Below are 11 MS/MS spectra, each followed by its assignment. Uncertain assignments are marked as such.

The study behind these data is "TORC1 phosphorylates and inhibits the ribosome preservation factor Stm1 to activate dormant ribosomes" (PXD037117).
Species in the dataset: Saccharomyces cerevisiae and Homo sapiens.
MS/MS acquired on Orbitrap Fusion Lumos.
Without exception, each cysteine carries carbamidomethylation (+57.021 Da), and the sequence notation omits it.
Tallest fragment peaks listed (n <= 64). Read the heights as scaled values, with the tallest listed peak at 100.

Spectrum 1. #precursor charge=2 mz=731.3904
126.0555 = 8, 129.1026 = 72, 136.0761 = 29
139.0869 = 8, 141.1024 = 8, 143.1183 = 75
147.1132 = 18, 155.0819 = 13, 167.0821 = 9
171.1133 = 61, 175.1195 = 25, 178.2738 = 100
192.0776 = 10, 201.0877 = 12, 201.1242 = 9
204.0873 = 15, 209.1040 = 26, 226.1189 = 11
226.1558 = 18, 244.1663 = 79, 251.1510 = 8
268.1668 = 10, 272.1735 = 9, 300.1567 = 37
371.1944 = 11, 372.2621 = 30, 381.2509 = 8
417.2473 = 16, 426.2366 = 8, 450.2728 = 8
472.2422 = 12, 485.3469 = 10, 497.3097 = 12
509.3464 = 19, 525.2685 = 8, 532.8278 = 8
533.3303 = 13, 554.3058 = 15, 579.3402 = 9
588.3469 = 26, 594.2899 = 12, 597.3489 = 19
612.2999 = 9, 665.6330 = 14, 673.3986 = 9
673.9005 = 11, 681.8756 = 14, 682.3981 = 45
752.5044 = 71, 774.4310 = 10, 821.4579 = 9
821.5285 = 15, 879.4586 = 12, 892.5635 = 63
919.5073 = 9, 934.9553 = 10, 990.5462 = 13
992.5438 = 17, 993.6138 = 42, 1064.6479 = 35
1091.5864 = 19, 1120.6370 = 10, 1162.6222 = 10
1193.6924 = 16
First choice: GLEATAS[Phospho]PGLLKPK
Confidence in the match: 99%
Alternatives: -
Mass error: +1.5 ppm
Backbone bonds with an ion: 10 of 13
What each peak is: y2 = 244.1663 | a2 = 143.1183 | y1-H2O = 129.1026 | y7 = 752.5044 | y9-H3PO4 = 892.5635 | b2 = 171.1133 | p-H3PO4++ = 682.3981 | y10-H3PO4 = 993.6138 | b3 = 300.1567 | y11-H3PO4 = 1064.6479 | y3 = 372.2621 | internal PGLLK = 509.3464 | y10 = 1091.5864 | y12-H3PO4++ = 597.3489 | y1 = 147.1132 | y2-H2O = 226.1558 | b11-H3PO4 = 992.5438 | y12-H3PO4 = 1193.6924 | y8-H3PO4 = 821.5285 | y9 = 990.5462 | internal PG = 155.0819 | b5 = 472.2422 | y10-H3PO4++ = 497.3097 | internal EA = 201.0877 | b10-H3PO4 = 879.4586 | b4 = 371.1944 | y11 = 1162.6222 | b12-H3PO4 = 1120.6370 | internal PGL = 268.1668 | y4 = 485.3469 | b7-H3PO4 = 612.2999 | y8 = 919.5073 | b6-H2O = 525.2685 | y11-H3PO4++ = 532.8278 | internal PGLL = 381.2509

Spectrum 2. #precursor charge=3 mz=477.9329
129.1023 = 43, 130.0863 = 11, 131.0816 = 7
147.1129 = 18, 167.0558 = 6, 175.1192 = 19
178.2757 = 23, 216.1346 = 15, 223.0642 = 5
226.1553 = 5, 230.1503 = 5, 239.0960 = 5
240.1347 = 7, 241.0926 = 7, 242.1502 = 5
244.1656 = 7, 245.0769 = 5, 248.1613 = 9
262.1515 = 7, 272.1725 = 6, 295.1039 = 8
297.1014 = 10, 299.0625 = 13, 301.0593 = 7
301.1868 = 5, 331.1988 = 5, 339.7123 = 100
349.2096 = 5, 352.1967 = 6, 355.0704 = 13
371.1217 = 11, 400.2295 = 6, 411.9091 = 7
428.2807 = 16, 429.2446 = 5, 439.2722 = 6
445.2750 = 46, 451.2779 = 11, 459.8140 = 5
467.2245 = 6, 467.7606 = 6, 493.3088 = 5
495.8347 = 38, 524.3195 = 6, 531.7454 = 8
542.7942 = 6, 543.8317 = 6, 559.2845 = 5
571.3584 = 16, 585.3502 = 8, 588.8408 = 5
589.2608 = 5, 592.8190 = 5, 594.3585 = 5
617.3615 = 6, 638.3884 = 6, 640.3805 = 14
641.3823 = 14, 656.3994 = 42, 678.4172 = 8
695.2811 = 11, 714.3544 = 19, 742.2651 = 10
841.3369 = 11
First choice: no confident match

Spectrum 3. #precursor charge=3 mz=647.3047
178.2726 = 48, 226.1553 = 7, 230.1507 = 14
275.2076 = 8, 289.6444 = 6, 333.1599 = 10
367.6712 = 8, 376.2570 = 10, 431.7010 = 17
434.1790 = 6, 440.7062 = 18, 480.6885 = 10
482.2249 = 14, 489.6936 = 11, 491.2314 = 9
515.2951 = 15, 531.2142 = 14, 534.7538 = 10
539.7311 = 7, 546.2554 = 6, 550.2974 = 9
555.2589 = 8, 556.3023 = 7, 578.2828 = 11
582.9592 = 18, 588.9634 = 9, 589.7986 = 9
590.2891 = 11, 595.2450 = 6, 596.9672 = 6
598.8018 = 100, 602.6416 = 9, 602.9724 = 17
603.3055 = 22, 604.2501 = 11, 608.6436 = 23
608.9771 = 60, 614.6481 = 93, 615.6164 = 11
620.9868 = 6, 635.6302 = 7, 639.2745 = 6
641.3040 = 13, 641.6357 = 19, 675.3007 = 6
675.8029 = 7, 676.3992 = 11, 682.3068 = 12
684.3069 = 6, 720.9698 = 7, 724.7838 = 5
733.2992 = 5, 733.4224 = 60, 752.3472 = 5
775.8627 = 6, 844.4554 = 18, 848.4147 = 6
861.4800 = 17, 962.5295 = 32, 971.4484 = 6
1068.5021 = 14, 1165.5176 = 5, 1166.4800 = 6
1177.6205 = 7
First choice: GRASS[Phospho]HSSQTQGGGSVTKK
Confidence in the match: 55%
Alternatives: GRAS[Phospho]SHSSQTQGGGSVTKK (30%); GRASSHS[Phospho]SQTQGGGSVTKK (10%)
What each peak is for the first candidate: p-H3PO4+++ = 614.6481 | y8 = 733.4224 | y10 = 962.5295 | p-NH3+++ = 641.6357 | b9-H3PO4++ = 440.7062 | y9-NH3 = 844.4554 | y9 = 861.4800 | internal TK = 230.1507 | b10-H2O++ = 531.2142 | p-H2O+++ = 641.3040 | b11++ = 604.2501 | b6-H3PO4 = 578.2828 | y7 = 676.3992 | b9++ = 489.6936 | y3 = 376.2570 | b7-H3PO4++ = 333.1599 | b9-H2O++ = 480.6885 | b10-H3PO4++ = 491.2314 | b11-H3PO4++ = 555.2589 | y2 = 275.2076 | y12 = 1177.6205 | y15-H2O++ = 775.8627 | b11-H2O++ = 595.2450 | b18-H3PO4++ = 848.4147 | b15-H3PO4++ = 684.3069 | b6-H3PO4++ = 289.6444 | b8-H3PO4 = 752.3472 | b15-NH3++ = 724.7838 | b15++ = 733.2992

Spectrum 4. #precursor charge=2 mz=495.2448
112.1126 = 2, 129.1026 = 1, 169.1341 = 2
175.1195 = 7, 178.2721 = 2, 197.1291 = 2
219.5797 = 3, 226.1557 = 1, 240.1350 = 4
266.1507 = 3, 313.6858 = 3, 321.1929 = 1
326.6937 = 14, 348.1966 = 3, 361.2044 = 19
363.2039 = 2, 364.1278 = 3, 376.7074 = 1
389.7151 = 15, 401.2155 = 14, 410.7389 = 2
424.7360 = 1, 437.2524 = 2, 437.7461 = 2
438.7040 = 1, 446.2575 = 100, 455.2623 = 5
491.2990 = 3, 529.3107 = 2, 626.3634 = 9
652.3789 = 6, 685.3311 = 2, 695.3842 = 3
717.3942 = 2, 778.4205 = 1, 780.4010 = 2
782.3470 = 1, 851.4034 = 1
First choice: APPPTS[Phospho]ALR
Confidence in the match: 50%
Alternatives: APPPT[Phospho]SALR (50%)
What each peak is for the first candidate: p-H3PO4++ = 446.2575 | y6-H3PO4 = 626.3634 | y1 = 175.1195 | y6-H3PO4++ = 313.6858 | b3 = 266.1507 | b8-H3PO4 = 717.3942 | y8-H3PO4++ = 410.7389 | y5-H3PO4 = 529.3107 | b4 = 363.2039

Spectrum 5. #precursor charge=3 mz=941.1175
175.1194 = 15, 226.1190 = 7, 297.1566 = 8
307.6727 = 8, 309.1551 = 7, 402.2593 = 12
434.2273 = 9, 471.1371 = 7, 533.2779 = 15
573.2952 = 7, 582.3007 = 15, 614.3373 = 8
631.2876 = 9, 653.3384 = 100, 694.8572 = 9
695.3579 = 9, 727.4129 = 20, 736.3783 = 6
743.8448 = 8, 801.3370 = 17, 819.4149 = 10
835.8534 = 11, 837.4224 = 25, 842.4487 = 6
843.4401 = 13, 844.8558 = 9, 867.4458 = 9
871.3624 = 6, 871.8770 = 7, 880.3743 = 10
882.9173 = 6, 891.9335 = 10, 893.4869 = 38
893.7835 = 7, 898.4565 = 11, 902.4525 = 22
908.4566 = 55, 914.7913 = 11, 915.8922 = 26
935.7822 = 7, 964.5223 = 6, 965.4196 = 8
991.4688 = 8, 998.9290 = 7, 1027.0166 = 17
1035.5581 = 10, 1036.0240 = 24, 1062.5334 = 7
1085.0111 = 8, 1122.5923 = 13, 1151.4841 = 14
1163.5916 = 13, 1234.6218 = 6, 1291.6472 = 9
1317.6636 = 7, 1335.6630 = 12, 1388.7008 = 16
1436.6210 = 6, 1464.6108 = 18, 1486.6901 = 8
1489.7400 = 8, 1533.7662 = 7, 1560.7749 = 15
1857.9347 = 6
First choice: VRGGAPDPSPGATATPGAPAQPSS[Phospho]PDARR
Confidence in the match: 80%
Alternatives: VRGGAPDPSPGATATPGAPAQPS[Phospho]SPDARR (20%)
What each peak is for the first candidate: b7 = 653.3384 | p-H3PO4+++ = 908.4566 | b9 = 837.4224 | y22-H3PO4++ = 1036.0240 | y14-H3PO4 = 1388.7008 | y1 = 175.1194 | b18 = 1560.7749 | b13++ = 582.3007 | b13 = 1163.5916 | y3 = 402.2593 | b15 = 1335.6630 | b9-H2O = 819.4149 | y14-H3PO4++ isotope = 695.3579 | y14-H3PO4++ = 694.8572 | y8-H3PO4 = 867.4458 | y8-H3PO4++ = 434.2273 | y13-H3PO4 = 1291.6472 | y11++ = 631.2876 | internal PAQ = 297.1566 | y5 = 614.3373 | y5++ = 307.6727 | y14++ = 743.8448 | y14 = 1486.6901 | y8 = 965.4196 | y22++ = 1085.0111 | b17 = 1489.7400 | b15-H2O = 1317.6636 | internal QP = 226.1190 | b13-H2O++ = 573.2952 | b12 = 1062.5334 | b17-H2O++ = 736.3783 | b14 = 1234.6218

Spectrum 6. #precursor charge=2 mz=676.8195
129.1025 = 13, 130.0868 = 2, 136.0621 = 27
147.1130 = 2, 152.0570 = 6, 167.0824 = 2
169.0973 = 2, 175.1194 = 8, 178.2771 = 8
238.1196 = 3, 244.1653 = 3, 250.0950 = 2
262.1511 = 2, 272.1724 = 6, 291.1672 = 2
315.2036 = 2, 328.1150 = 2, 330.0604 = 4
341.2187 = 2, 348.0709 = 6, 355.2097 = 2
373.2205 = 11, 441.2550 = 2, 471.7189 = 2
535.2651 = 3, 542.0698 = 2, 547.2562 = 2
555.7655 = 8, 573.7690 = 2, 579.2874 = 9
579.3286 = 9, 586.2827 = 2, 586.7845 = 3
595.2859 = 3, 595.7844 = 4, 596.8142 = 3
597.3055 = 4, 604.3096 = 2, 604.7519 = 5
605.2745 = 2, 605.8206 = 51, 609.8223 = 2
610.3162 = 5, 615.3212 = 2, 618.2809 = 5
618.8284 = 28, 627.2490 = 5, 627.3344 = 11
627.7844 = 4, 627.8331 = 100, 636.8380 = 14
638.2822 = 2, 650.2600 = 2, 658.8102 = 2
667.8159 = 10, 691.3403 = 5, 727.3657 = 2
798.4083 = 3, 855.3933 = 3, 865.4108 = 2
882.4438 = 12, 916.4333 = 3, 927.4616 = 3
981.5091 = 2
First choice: no confident match

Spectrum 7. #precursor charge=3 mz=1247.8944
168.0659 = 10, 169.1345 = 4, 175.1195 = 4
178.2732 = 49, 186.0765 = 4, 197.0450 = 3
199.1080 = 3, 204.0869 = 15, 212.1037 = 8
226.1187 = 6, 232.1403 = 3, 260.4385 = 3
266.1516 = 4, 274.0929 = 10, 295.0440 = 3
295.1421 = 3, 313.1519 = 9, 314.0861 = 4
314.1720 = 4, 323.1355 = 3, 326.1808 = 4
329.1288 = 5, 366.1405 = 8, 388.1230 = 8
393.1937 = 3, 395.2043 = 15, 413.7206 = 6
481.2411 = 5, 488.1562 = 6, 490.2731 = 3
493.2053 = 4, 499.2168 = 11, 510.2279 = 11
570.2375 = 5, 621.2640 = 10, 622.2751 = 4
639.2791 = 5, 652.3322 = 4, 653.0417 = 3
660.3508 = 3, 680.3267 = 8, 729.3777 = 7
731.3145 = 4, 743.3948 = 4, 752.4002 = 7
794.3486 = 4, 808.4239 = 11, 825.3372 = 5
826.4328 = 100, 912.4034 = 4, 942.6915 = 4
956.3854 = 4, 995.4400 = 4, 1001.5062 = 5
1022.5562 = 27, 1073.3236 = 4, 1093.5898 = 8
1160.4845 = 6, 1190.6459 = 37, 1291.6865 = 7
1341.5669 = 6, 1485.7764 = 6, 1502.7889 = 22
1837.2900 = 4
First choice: no confident match

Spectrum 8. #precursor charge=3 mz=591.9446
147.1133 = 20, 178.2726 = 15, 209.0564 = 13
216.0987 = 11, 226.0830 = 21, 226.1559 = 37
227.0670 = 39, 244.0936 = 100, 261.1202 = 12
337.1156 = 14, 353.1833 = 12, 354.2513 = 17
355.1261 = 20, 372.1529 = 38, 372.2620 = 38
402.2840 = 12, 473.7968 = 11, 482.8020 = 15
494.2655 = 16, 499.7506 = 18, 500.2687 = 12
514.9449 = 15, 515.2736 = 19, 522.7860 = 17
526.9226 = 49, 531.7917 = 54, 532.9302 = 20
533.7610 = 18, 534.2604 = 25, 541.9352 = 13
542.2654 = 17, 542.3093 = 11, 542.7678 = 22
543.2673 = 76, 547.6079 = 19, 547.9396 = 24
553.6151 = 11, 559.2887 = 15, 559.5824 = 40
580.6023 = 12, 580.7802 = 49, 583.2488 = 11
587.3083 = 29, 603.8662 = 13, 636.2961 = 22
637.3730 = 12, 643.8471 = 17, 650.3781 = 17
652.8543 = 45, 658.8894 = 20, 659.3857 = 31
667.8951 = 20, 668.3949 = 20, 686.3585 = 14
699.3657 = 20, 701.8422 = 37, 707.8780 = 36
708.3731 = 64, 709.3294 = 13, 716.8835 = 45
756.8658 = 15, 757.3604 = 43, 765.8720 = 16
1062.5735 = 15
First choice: DQQLEPKKS[Phospho]TS[Phospho]PKK
Confidence in the match: 80%
Alternatives: DQQLEPKKST[Phospho]S[Phospho]PKK (15%); DQQLEPKKS[Phospho]T[Phospho]SPKK (5%)
What each peak is for the first candidate: b2 = 244.0936 | y9-H3PO4++ = 531.7917 | y9++ = 580.7802 | y11-H3PO4++ = 652.8543 | y12-H3PO4++ = 716.8835 | y12-NH3++ = 757.3604 | b2-NH3 = 227.0670 | y3 = 372.2620 | b3 = 372.1529 | y11++ = 701.8422 | internal PK = 226.1559 | y10-H2O++ = 636.2961 | b2-H2O = 226.0830 | y1 = 147.1133 | b3-NH3 = 355.1261 | y3-H2O = 354.2513 | y12++ = 765.8720 | y9-H3PO4 = 1062.5735 | p-H3PO4+++ = 559.2887 | y12-H2O++ = 756.8658 | y6-H3PO4 = 709.3294 | a2 = 216.0987

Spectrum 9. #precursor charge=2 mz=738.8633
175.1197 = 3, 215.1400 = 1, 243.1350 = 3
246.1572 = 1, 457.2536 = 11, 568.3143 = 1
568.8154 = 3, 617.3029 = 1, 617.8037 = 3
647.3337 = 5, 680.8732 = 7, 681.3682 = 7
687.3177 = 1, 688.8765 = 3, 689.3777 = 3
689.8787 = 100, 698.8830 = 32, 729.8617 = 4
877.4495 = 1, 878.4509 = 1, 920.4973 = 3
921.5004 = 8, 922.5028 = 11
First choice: no peptide assigned

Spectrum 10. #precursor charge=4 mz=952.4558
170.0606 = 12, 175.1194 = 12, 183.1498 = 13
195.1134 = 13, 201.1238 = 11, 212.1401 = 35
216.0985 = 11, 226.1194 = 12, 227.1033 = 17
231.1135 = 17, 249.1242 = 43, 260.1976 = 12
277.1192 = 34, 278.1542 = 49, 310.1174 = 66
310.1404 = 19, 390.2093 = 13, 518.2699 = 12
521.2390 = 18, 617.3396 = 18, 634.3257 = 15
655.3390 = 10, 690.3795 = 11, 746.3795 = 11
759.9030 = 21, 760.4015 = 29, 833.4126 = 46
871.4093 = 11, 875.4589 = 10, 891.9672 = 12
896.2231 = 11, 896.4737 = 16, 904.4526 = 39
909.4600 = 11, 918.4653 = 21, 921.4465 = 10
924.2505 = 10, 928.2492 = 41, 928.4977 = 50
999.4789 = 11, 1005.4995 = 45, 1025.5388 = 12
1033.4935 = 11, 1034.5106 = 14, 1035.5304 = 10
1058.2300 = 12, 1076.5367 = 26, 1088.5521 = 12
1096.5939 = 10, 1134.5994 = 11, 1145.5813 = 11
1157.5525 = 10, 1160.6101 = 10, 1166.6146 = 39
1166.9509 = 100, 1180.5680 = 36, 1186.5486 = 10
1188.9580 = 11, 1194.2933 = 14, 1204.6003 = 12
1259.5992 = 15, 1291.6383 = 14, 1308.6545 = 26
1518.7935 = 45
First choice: unidentified

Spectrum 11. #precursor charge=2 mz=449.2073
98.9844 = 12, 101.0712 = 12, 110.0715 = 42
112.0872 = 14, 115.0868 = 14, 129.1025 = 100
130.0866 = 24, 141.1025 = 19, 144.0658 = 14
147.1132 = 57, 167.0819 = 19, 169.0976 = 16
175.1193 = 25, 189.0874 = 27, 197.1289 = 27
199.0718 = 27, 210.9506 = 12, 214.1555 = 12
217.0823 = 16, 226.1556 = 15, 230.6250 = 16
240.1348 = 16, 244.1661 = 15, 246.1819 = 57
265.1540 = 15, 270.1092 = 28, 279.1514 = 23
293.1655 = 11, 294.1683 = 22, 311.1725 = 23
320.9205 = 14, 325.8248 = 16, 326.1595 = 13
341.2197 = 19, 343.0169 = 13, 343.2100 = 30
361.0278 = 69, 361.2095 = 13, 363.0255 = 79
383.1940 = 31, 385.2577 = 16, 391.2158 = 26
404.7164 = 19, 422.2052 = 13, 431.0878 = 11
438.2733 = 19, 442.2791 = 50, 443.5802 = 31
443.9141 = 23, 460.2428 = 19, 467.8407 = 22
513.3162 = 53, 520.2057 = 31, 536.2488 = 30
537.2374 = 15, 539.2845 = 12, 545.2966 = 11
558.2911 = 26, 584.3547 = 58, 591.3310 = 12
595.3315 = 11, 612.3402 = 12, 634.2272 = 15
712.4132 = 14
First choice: SAQT[Phospho]PSVK
Confidence in the match: 85%
Alternatives: SAQTPS[Phospho]VK (10%)
Mass error: -0.5 ppm
Backbone bonds with an ion: 2 of 7
What each peak is for the first candidate: y1-H2O = 129.1025 | y1 = 147.1132 | y2 = 246.1819 | y5-H3PO4 = 513.3162 | b3-NH3 = 270.1092 | y1-NH3 = 130.0866 | b6-H2O = 634.2272 | y7-H3PO4 = 712.4132 | Imm-Q = 101.0712